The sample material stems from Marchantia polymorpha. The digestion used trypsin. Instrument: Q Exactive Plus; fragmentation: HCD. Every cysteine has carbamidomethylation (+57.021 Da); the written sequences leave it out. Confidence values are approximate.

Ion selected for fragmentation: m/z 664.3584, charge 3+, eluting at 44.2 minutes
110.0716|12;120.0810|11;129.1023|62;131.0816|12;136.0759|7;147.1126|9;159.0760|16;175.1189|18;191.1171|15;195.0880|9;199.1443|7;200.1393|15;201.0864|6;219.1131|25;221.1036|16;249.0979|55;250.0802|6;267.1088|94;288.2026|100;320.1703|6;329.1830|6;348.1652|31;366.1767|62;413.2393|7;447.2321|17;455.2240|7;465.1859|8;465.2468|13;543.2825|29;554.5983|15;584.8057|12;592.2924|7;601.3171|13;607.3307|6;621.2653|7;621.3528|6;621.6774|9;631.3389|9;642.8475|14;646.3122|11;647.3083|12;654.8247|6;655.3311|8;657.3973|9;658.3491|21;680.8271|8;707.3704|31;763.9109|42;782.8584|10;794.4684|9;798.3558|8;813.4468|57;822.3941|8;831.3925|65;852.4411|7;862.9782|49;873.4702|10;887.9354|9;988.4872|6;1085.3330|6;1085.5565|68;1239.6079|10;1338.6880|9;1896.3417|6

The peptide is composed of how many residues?
Length: 17 residues.

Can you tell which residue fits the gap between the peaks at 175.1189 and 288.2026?
The distance between the peaks is 113.0837, which fits the residue mass of leucine or isoleucine (L/I), 113.0841.

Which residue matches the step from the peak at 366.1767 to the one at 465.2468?
Observed 99.0701, residue mass 99.0684, matched to valine (V).

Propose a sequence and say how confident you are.
EHVVIEAKPDNKVEDLR, 0.99

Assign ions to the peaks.
* 110.0716 = Imm-H
* 175.1189 = y1
* 199.1443 = int(VV)
* 200.1393 = int(AK)
* 201.0864 = int(EA)
* 249.0979 = b2-H2O
* 267.1088 = b2
* 288.2026 = y2
* 329.1830 = int(EAK)
* 348.1652 = b3-H2O
* 366.1767 = b3
* 413.2393 = int(VIEA)
* 447.2321 = b4-H2O
* 455.2240 = int(KPDN)
* 465.2468 = b4
* 543.2825 = y9++
* 607.3307 = y10++
* 631.3389 = y5
* 642.8475 = y11++
* 658.3491 = precursor-H2O+++
* 707.3704 = b6
* 763.9109 = y13++
* 813.4468 = y14++
* 852.4411 = b15++
* 862.9782 = y15++
* 873.4702 = y7
* 1085.5565 = y9